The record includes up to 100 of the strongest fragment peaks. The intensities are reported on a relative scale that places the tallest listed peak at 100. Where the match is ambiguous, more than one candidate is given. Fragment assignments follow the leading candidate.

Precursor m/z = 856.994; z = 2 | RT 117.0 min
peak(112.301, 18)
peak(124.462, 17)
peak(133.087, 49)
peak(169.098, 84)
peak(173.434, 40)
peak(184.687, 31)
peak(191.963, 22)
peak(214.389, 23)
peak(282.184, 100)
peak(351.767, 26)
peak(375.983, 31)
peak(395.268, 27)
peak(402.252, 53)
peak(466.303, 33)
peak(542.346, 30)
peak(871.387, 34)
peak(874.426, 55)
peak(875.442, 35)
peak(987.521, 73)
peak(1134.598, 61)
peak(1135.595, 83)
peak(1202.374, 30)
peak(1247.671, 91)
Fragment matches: y4+ = 402.25; y8+ = 874.43; y9+ = 987.52; y10+ = 1134.60; y11+ = 1247.67; b3+ = 282.18; b5+ = 466.30; int. AP = 169.10; int. PAII = 395.27; y10+ isotope = 1135.60
Peptide call: LAPAIIFIDELDAVGR
Match confidence: 90%
Elemental formula: C79H129N19O23 | Backbone bonds with an ion: 6 of 15 | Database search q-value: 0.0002 | Measured neutral mass: 1711.973 Da | Residues the ladder does not order: L1-P3, A4-I5, D9-D12, A13-R16

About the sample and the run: The protease here was trypsin. The mass spectrometer used was Orbitrap Fusion, with HCD as the fragmentation method.